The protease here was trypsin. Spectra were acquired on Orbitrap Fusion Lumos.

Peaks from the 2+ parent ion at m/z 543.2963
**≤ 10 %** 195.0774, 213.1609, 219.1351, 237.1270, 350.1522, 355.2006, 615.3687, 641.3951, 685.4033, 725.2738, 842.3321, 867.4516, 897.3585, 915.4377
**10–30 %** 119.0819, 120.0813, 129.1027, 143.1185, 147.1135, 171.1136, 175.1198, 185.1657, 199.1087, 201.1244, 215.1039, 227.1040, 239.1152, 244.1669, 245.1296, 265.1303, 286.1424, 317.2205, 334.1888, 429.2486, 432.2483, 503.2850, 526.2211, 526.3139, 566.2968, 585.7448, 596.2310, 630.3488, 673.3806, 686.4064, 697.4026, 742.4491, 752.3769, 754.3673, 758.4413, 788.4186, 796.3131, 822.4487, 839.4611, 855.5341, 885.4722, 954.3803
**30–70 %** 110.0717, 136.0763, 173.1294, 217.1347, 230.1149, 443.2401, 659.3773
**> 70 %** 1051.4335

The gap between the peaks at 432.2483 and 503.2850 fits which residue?
The observed gap, 71.0367, agrees with the residue mass of alanine (A), 71.0371.

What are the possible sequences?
{"SLPEGVAN(deam)GIK": 0.99}

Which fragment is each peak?
129.1027: y1-H2O, 147.1135: y1, 173.1294: a2, 201.1244: b2, 286.1424: internal-EGV, 317.2205: y3, 432.2483: y4, 443.2401: y9²⁺, 503.2850: y5, 659.3773: y7, 788.4186: y8, 885.4722: y9

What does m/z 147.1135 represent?
For m/z 147.1135, the assignment is y1: the last residue (K), charge 1+.

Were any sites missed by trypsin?
Missed cleavages: none.

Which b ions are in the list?
b2.

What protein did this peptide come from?
Inter-alpha-trypsin inhibitor heavy chain H3 (ITIH3, A0A6J2CIA4), residues 34 to 44.